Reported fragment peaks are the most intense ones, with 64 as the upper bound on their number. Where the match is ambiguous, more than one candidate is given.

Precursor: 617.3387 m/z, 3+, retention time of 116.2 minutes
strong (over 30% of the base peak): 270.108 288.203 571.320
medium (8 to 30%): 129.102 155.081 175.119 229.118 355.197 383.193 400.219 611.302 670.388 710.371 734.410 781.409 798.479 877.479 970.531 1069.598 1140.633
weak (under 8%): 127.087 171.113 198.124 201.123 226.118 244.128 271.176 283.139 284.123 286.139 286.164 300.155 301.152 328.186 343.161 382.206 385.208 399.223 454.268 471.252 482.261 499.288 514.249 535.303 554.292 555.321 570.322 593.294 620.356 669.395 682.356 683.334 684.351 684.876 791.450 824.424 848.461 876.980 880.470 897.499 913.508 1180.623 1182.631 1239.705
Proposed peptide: PGDIVEVAVGDKVPADIR, probability 0.50; else PGDIVEVAVGDKVPADLR, probability 0.50
I/L variants: identical fragment masses.
Measured neutral mass: 1848.994 Da
Peak labels under the best match:
127.087  a2
155.081  b2
171.113  internal-VA
175.119  y1
201.123  internal-DI-CO
229.118  internal-DI
244.128  internal-DK
270.108  b3
271.176  y2-NH3
284.123  internal-PAD
286.139  internal-GDI
286.164  y5^2
288.203  y2
300.155  internal-EVA
301.152  internal-GDK
328.186  internal-DIV
343.161  internal-AVGD
355.197  a4
383.193  b4
385.208  internal-GDIV
399.223  internal-VEVA
400.219  internal-VGDK
454.268  a5
482.261  b5
535.303  y10^2
554.292  y5-NH3
571.320  y5
593.294  b6-H2O
611.302  b6
620.356  y12^2
670.388  y6
684.876  y13^2
710.371  b7
734.410  y14^2
781.409  b8
798.479  y7
848.461  y16^2
876.980  y17^2
877.479  y17^2+i
880.470  b9
913.508  y8
970.531  y9
1069.598  y10
1140.633  y11
1180.623  b12
1239.705  y12

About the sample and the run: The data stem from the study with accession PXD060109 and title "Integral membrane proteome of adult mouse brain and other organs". The sample was sourced from Mus musculus. Conditions of this sample: genotype: wild type; material: skeletal muscle; extract: integral membrane fraction (carbonate-extracted); time: adult. Cleaved with trypsin.